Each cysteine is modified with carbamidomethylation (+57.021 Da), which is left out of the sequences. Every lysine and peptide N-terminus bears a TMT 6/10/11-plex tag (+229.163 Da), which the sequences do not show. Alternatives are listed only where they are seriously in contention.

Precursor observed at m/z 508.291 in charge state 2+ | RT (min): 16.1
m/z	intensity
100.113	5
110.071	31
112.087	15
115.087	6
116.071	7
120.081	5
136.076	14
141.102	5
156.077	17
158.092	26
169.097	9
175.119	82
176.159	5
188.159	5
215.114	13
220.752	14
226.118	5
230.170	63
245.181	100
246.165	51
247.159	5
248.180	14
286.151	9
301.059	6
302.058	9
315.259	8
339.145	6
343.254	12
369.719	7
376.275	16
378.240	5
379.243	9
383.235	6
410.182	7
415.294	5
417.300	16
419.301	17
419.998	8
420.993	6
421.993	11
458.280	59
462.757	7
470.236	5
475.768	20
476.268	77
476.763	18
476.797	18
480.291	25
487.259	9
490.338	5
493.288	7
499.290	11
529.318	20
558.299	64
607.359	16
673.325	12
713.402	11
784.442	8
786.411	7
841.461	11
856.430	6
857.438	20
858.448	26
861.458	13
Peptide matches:
* LDAPSAGR	firm
Chemical formula: C40[13C]4H75N12[15N]O14
Share of listed intensity explained: 39%
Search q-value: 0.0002
Precursor neutral mass: 1014.567 Da
Order taken from the database: P4-S5
Assignments: 175.119: y1, 487.259: y5, 558.299: y6, 673.325: y7, 343.254: b1, 458.280: b2, 529.318: b3, 713.402: b5, 784.442: b6, 841.461: b7, 158.092: y1-NH3, 215.114: y2-NH3, 286.151: y3-NH3, 470.236: y5-NH3, 315.259: a1, 499.290: precursor-H2O 2+, 112.087: Imm-R-NH3, 230.170: whole tag

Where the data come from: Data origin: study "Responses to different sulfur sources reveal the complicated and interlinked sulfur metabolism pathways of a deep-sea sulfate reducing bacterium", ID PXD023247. Taxon: Oceanidesulfovibrio marinus. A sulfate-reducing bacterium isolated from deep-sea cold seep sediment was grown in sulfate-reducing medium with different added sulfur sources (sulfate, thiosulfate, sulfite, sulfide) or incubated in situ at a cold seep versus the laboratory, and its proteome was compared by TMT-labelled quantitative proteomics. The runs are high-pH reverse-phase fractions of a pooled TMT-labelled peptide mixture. Experimental condition: run type: fraction series; strain: CS1; material: cells. The digestion used trypsin. Fragment spectra were generated by HCD and measured on Q Exactive Plus.